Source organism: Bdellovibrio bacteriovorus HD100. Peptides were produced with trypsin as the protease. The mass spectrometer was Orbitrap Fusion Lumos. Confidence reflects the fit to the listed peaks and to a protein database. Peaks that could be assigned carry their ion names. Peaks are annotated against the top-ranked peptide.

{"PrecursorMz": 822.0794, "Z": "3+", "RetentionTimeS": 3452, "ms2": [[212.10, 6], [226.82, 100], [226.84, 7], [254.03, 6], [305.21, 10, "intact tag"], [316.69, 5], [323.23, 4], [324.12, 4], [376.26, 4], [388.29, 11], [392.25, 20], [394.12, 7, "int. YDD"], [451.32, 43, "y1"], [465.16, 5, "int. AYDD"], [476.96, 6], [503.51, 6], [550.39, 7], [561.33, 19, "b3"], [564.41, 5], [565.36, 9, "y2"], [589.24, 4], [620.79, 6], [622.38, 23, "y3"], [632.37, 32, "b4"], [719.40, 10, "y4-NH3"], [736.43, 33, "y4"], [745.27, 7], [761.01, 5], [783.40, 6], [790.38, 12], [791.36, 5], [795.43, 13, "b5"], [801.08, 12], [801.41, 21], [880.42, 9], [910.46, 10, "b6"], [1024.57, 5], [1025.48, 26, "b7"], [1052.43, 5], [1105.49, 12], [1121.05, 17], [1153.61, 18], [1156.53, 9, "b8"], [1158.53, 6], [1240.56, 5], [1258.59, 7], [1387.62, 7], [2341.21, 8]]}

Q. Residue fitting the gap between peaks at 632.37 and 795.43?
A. The spacing of 163.06 matches tyrosine (Y), whose residue mass is 163.06.

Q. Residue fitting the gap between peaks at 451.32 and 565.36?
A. Peak-to-peak difference 114.04; matches asparagine (N), residue mass 114.04.

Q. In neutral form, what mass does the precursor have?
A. 2463.216 Da; that is (m/z − 1.00728) times 3.

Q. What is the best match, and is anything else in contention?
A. [TMTpro]-AGQAYDDMTEQTINGNK[TMTpro]
ID confidence: 99%

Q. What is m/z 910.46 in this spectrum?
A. m/z 910.46 is due to b6, that is, the first 6 residues (AGQAYD), charge 1+.